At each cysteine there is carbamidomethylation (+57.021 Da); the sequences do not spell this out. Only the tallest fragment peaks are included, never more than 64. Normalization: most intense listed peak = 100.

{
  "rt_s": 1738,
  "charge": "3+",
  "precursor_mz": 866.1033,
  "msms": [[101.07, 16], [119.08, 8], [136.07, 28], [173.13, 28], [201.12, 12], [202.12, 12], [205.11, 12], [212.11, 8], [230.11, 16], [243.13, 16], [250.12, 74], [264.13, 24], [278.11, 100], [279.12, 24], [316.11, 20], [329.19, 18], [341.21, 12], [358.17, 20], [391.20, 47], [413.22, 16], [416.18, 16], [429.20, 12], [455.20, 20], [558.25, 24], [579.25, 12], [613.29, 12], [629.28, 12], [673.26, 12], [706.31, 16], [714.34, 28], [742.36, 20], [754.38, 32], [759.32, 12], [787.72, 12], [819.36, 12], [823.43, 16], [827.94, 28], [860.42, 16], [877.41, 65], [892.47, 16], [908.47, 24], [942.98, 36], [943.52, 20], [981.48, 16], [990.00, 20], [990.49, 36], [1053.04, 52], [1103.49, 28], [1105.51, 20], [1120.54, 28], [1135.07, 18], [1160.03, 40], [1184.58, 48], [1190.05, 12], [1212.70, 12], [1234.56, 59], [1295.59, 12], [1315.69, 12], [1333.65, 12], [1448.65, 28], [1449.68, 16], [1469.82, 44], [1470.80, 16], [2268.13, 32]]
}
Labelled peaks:
- 136.07: imm Y
- 173.13: a2
- 201.12: b2
- 329.19: b3
- 416.18: int TEGQ
- 827.94: y14²⁺
- 860.42: parent-NH3³⁺
- 892.47: y15²⁺
- 942.98: y16²⁺
- 1053.04: y18²⁺
- 1448.65: b13-H2O
- 1449.68: b13-NH3
- 1469.82: y12
- 2268.13: y19
Peptide call: SLQYGYTEGQPELVEFLKEHTK
Chance of being right: 90%
Also possible: -
Modifications: none
Molecular formula: C118H178N28O38
Calculated monoisotopic mass: 2595.2857 Da
Matched intensity: 24%
Neutral mass: 2595.288 Da
Residues whose order the peaks leave open: S1-L2, G5-Y6, G9-Q10, P11-K22

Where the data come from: Sample conditions: organism: Schwanniomyces etchellsii; strain: CECT 11406; material: yeast cells. Protein cleavage by trypsin. Instrument | TripleTOF 6600+.